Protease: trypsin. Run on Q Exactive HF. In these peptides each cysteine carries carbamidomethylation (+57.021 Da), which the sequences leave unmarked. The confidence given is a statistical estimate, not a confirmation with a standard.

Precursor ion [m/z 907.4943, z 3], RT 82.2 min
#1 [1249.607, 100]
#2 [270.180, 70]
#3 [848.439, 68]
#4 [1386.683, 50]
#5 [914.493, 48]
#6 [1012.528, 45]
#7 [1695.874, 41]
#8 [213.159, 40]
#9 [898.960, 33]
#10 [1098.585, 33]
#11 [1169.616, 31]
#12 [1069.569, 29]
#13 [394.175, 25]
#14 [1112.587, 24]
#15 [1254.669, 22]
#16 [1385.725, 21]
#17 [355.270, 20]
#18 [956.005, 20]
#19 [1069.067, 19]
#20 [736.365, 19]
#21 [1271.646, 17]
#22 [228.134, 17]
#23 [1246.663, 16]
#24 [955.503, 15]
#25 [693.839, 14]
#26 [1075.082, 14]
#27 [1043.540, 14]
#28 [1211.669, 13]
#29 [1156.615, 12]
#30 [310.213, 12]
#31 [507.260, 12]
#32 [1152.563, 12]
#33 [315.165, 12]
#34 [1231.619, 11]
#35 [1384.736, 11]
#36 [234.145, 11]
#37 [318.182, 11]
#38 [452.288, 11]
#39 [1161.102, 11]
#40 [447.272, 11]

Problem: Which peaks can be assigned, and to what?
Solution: y2 +SK at 234.145, y3 +C at 394.175, y4 +L at 507.260, y7 +SAA at 736.365, y11 at 1152.563, y12 +P at 1249.607, y13^2 +H at 693.839, y16 +PLV at 1695.874, y16^2 at 848.439, y17^2 +T at 898.960, y18^2 +L at 955.503, y19^2 +N at 1012.528, y20^2 +L at 1069.067, y21^2 +S at 1112.587, y22^2 +N at 1169.616, y24^2 +GL at 1254.669, b2 +VI at 213.159, b3 +G at 270.180, y22-NH3^2 at 1161.102, int(LN) at 228.134, int(PLV) at 310.213, int(LNS) at 315.165, int(PLVH) at 447.272, y18^2 13C at 956.005, y20^2 13C at 1069.569

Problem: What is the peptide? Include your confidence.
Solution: {"VIGLNSLNLTPLVHPSLTDSAALCSK": "99%"}